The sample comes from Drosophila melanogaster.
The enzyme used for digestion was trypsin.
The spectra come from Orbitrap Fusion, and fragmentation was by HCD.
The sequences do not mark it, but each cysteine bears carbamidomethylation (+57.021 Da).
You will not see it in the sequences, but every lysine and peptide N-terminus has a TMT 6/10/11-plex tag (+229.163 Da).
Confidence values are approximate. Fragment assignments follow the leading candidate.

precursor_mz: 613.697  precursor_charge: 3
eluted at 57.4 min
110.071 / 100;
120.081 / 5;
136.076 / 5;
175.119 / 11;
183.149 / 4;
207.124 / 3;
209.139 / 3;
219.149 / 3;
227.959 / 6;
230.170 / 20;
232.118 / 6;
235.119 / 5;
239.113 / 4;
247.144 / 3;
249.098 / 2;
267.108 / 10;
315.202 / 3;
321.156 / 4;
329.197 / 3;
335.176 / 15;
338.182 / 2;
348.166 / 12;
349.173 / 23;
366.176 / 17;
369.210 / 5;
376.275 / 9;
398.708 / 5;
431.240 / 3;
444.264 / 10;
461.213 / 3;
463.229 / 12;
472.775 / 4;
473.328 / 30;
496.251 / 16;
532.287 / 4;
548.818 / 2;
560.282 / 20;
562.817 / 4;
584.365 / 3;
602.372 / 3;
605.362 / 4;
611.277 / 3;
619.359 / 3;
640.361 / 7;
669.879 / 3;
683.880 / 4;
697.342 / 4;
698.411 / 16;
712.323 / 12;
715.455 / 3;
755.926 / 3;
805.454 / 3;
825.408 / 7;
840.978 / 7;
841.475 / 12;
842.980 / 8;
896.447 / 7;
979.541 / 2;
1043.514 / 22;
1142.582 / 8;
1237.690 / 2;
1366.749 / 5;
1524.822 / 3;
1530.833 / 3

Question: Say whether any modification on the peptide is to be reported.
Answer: Yes, the following: deamidation on N2.

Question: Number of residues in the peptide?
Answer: Its length is 12 residues.

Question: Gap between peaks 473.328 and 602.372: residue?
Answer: Gap: 129.044 | Match: glutamate (E) | Residue mass: 129.043

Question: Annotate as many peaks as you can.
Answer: 376.275 y1 +K, 473.328 y2 +P, 602.372 y3 +E, 715.455 y4 +I, 698.411 y10++, 755.926 y11++ +N[+0.9840], 444.264 b2 +VN[+0.9840], 329.197 b4++ +GR, 562.817 b8++, 619.359 b9++ +I, 1366.749 b10 +E, 683.880 b10++, 584.365 y3-H2O, 640.361 b4-NH3, 369.210 b5-NH3++, 979.541 b7-NH3, 230.170 tag ion

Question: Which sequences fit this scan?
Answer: {"VN[+0.9840]GRPLEQIEPK": "almost certain"}

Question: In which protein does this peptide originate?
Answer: Small ribosomal subunit protein uS9 (RpS16, Q9W237), residues 36 to 47.

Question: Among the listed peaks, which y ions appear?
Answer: y1, y2, y3, y4, y10 and y11.

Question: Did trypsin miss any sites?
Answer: The peptide contains none.

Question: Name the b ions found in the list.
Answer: b2, b4, b8, b9 and b10.